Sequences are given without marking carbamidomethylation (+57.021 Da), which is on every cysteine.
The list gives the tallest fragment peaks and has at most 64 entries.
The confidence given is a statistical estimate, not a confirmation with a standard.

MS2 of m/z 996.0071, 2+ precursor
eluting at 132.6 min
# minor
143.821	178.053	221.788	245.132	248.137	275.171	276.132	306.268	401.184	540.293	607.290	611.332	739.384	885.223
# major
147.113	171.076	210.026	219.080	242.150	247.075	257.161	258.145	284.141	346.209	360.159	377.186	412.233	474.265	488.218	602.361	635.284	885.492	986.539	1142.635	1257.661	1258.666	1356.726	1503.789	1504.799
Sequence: DMLQFVDGVTPWKQAQK, 0.99
Modified residues: none
Chemical formula: C90H139N23O26S
Precursor error: +0.7 ppm
Protein: Uncharacterized protein (LtaPh_2719700, A0A640KKQ5)
Residues: 1166-1182
Protein's organism: Leishmania tarentolae
Measured neutral mass: 1990.000 Da
Explained peaks: 147.113 is y1+ | 275.171 is y2+ | 346.209 is y3+ | 474.265 is y4+ | 602.361 is y5+ | 885.492 is y7+ | 986.539 is y8+ | 1142.635 is y10+ | 1257.661 is y11+ | 1356.726 is y12+ | 1503.789 is y13+ | 247.075 is b2+ | 360.159 is b3+ | 488.218 is b4+ | 635.284 is b5+ | 257.161 is y2-H2O+ | 258.145 is y2-NH3+ | 219.080 is a2+ | 607.290 is a5+ | 242.150 is int(LQ) | 245.132 is int(ML) | 248.137 is int(QF-CO) | 276.132 is int(QF) | 284.141 is int(PW) | 412.233 is int(PWK) | 540.293 is int(PWKQ) | 611.332 is int(PWKQA) | 739.384 is int(PWKQAQ) | 1258.666 is y11+ 13C | 1504.799 is y13+ 13C

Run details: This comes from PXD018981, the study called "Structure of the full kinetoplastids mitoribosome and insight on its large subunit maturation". Organisms in this study: Leishmania tarentolae and Trypanosoma cruzi cruzi. Proteolysis: trypsin. Data acquired on Q Exactive.